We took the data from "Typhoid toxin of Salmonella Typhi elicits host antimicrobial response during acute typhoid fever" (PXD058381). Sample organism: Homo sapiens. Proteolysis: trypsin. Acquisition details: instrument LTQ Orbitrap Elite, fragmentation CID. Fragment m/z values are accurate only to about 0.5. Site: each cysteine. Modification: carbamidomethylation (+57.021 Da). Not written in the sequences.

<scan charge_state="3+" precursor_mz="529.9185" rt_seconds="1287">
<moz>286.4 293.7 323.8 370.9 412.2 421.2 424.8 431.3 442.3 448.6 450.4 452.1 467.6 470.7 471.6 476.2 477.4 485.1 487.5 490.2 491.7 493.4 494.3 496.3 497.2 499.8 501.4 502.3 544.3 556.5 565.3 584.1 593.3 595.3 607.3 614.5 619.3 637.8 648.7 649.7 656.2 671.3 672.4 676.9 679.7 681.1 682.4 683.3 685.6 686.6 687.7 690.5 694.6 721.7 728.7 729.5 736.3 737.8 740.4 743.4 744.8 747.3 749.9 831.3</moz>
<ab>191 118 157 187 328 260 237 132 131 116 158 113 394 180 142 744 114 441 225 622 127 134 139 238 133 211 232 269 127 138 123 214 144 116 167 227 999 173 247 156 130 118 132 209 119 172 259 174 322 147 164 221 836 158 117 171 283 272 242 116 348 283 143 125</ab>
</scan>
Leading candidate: VTLHCETQEDSLR
Certainty: 99%
Mods: only the fixed ones
Monoisotopic mass: 1586.7359 Da
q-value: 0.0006
Taxon: Homo sapiens
Order not shown by the fragments: H4-E6, S11-R13
Ions assigned:
* 490.2 = y4
* 619.3 = y5
* 747.3 = y6
* 424.8 = y7++
* 637.8 = y10++
* 694.6 = y11++
* 744.8 = y12++
* 740.4 = b6
* 370.9 = b6++
* 421.2 = b7++
* 485.1 = b8++
* 607.3 = b10++
* 593.3 = b5-H2O
* 412.2 = b7-H2O++
* 476.2 = b8-H2O++